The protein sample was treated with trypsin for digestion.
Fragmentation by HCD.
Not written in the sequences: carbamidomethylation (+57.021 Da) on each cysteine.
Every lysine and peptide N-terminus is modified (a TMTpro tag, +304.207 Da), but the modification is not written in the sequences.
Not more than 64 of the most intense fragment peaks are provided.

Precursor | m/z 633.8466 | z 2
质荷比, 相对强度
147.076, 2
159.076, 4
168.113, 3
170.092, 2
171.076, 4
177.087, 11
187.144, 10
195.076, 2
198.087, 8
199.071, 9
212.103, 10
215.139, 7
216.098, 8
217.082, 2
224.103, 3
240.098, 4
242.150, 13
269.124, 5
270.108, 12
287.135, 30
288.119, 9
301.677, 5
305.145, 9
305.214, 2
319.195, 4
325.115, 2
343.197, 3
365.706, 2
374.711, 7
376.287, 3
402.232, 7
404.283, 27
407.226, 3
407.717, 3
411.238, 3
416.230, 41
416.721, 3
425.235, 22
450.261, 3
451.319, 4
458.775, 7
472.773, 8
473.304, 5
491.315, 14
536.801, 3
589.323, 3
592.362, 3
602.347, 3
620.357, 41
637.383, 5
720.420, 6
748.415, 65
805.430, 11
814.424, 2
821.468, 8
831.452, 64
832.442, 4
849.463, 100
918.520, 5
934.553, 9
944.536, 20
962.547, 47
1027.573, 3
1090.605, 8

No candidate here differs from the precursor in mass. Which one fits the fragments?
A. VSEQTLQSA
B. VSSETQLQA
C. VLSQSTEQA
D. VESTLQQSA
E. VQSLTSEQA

Selected: A, VSEQTLQSA. How many b and y ions does each candidate match? 9 for A, 2 for B, 1 for C, 6 for D and 1 for E.

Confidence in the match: 99%
Fragment ions:
159.076	y2-H2O
177.087	y2
187.144	internal TL-CO
198.087	internal QS-H2O
199.071	internal SE-H2O
215.139	internal TL
216.098	internal QS
217.082	internal SE
242.150	internal LQ
287.135	y3-H2O
288.119	y3-NH3
305.145	y3
305.214	tag ion
343.197	internal QTL
376.287	a1
404.283	b1
473.304	b2-H2O
491.315	b2
592.362	a3
602.347	b3-H2O
620.357	b3
720.420	a4
748.415	b4
821.468	a5
831.452	b5-H2O
832.442	b5-NH3
849.463	b5
934.553	a6
944.536	b6-H2O
962.547	b6
1090.605	b7